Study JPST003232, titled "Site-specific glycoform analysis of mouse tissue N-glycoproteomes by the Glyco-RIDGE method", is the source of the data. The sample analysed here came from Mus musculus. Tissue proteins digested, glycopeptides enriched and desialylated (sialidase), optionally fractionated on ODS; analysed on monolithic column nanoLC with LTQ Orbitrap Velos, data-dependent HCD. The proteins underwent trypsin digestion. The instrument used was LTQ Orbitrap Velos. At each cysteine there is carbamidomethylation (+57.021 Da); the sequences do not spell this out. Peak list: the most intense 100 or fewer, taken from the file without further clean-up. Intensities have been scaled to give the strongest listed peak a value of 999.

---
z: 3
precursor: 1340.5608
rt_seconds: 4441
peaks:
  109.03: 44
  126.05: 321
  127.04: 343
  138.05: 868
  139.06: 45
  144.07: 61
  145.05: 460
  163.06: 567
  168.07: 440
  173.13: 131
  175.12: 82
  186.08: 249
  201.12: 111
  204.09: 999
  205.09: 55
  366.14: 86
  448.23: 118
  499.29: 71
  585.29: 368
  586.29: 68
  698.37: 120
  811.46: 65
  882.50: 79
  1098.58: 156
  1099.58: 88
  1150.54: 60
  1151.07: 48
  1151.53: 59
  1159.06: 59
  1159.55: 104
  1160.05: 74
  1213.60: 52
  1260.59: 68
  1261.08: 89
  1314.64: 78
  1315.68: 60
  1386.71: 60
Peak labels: [(175.12, "y1 +R"), (448.23, "y3 +CL"), (585.29, "y4 +H"), (698.37, "y5 +I"), (811.46, "y6 +L"), (882.50, "y7 +A"), (1098.58, "y9 +SE"), (1213.60, "y10 +D"), (1314.64, "y11 +T"), (201.12, "b2 +TV"), (499.29, "b5 +ANL"), (173.13, "a2"), (138.05, "HexNAc fragment"), (144.07, "HexNAc fragment"), (168.07, "HexNAc-2H2O"), (186.08, "HexNAc-H2O"), (204.09, "HexNAc"), (366.14, "HexHexNAc"), (1159.06, "Y0++"), (1260.59, "Y1++"), (139.06, "HexNAc fragment iso1"), (205.09, "HexNAc iso1"), (586.29, "y4 iso1"), (1099.58, "y9 iso1"), (1261.08, "Y1++ iso1")]
Proposed peptide: TVAN[Glycan:HexNAc2Hex8]LSGCEATDSEALIHCLR
How sure: probable
Alternatives: n/a
PTMs: an N-glycan of composition HexNAc2Hex8 on N4; Precursor error: -1.1 ppm; Matched intensity: 68%; Source protein: Pyrethroid hydrolase Ces2a (Ces2a, Q8QZR3); Residues: 272-292; Measured neutral mass: 4018.661 Da; Residues the ladder does not order: T1-V2, A3-L5, S6-A10, S13-E14, C19-L20